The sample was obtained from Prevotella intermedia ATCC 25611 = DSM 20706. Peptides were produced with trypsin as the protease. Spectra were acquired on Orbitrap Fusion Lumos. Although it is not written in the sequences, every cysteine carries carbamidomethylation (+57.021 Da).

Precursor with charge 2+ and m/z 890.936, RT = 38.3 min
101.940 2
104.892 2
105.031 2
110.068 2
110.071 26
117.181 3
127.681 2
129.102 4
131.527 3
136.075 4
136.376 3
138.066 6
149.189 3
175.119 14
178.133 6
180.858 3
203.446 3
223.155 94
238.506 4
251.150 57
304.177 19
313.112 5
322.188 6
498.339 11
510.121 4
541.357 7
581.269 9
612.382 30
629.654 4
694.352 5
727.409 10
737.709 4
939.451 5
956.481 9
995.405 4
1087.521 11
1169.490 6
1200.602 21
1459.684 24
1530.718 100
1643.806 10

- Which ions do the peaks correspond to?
  y1 +R = 175.119 | y4 +PII = 498.339 | y5 +N = 612.382 | y6 +D = 727.409 | y8 +ND = 956.481 | y9 +M = 1087.521 | y10 +L = 1200.602 | y13 +GSD = 1459.684 | y14 +A = 1530.718 | y15 +I = 1643.806 | b2 +HI = 251.150 | b3 +A = 322.188 | b6 +GSD = 581.269 | b7 +L = 694.352 | b11 = 1169.490 | b3-H2O = 304.177 | a2 = 223.155 | immonium H = 110.071

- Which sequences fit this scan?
  1) HIAGSDLMNDDNPIIR - 0.99

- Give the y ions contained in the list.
  y1, y4, y5, y6, y8, y9, y10, y13, y14 and y15.

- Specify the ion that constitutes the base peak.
  Identity of m/z 1530.718: y14 - the last 14 residues (AGSDLMNDDNPIIR), charge 1+.

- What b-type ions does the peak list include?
  b2, b3, b6, b7 and b11.